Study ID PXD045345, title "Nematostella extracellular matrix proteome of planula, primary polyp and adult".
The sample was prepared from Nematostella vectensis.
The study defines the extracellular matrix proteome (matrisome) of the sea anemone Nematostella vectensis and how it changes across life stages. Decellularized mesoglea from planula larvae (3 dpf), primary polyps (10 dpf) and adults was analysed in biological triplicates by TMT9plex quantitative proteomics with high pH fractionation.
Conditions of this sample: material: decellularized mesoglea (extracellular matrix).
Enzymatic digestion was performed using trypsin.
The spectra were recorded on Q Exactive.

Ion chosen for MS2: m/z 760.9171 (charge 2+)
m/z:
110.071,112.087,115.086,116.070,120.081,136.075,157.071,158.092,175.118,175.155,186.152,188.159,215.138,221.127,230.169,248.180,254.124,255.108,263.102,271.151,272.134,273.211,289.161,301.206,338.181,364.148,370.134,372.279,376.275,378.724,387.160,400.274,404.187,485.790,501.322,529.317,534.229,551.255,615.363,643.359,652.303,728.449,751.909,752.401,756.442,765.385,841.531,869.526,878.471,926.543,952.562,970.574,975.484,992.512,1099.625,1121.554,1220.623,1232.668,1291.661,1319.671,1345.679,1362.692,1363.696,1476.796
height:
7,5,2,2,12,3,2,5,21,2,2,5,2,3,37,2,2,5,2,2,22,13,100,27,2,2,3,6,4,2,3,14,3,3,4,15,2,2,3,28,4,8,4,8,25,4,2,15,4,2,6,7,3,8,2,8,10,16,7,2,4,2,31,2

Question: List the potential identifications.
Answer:
1) [TMT6plex]-AVENLLTFDNR | near certain, 99%

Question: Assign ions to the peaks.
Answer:
112.087: immonium R-17
120.081: immonium F
158.092: y1-17
175.118: y1
215.138: internal-LT
230.169: cleaved tag
263.102: internal-FD
271.151: y2-18
272.134: y2-17
273.211: a1
289.161: y2
301.206: b1
364.148: internal-TFD
372.279: a2
387.160: y3-17
400.274: b2
404.187: y3
501.322: a3
529.317: b3
534.229: y4-17
551.255: y4
615.363: a4
643.359: b4
652.303: y5
728.449: a5
751.909: prec-18(2+)
752.401: prec-17(2+)
756.442: b5
765.385: y6
841.531: a6
869.526: b6
878.471: y7
952.562: b7-18
970.574: b7
975.484: y8-17
992.512: y8
1099.625: b8-18
1121.554: y9
1220.623: y10
1232.668: b9

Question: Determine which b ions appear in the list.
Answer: b1, b2, b3, b4, b5, b6, b7 and b9.

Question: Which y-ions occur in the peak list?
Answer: y1, y2, y3, y4, y5, y6, y7, y8, y9 and y10.

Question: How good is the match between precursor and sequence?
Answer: m/z (calc) = 760.9171; error = -0.1 ppm.